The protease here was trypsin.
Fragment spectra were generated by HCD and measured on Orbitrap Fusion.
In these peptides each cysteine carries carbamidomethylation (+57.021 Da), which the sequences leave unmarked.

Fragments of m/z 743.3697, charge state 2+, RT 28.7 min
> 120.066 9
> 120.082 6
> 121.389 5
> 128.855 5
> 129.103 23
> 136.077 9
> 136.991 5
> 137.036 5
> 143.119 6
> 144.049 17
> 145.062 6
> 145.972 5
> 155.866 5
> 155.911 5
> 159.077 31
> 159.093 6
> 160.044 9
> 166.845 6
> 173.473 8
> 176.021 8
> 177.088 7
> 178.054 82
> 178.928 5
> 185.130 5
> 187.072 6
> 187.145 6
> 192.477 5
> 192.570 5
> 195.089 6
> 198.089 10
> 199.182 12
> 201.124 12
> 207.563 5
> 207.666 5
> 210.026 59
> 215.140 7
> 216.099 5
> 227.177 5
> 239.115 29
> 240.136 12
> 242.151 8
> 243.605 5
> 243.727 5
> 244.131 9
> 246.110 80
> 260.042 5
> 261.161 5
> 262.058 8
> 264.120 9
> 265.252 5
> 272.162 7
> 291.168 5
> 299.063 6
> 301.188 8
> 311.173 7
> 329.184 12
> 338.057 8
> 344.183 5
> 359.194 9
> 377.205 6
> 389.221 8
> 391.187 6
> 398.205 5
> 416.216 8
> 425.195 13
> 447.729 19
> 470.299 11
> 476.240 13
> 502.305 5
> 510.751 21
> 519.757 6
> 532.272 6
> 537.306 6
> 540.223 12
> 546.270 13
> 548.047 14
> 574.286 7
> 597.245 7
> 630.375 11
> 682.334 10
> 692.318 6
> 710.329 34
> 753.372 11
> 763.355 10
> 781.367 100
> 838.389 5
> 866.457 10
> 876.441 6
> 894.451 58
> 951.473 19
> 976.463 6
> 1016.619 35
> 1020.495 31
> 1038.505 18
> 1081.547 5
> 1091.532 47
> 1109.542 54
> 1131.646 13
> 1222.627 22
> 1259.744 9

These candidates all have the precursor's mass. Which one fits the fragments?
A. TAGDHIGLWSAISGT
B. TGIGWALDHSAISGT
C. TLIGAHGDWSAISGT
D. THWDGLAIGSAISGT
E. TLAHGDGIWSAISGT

D
Matched b and y ions by option: 10 for A, 13 for B, 11 for C, 19 for D and 11 for E.

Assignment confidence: confident, 99%
Annotation: y1 +T 120.07 | y2 +G 177.09 | y3 +S 264.12 | y4 +I 377.21 | b2 +TH 239.12 | b3 +W 425.20 | b4 +D 540.22 | b5 +G 597.25 | b6 +L 710.33 | b7 +A 781.37 | b7^2 391.19 | b8 +I 894.45 | b8^2 447.73 | b9 +G 951.47 | b9^2 476.24 | b10 +S 1038.51 | b10^2 519.76 | b11 +A 1109.54 | b12 +I 1222.63 | y2-H2O 159.08 | y3-H2O 246.11 | y4-H2O 359.19 | y7-H2O 574.29 | b6-H2O 692.32 | b7-H2O 763.36 | b8-H2O 876.44 | b10-H2O 1020.50 | b10-H2O^2 510.75 | b11-H2O 1091.53 | b11-H2O^2 546.27 | a6 682.33 | a7 753.37 | a8 866.46 | a11 1081.55 | internal GS 145.06 | internal LA 185.13 | internal GSA-H2O 198.09 | internal IS 201.12 | internal GSA 216.10 | internal GLA 242.15 | internal SAI 272.16 | internal AIGS 329.18 | Imm-W 159.09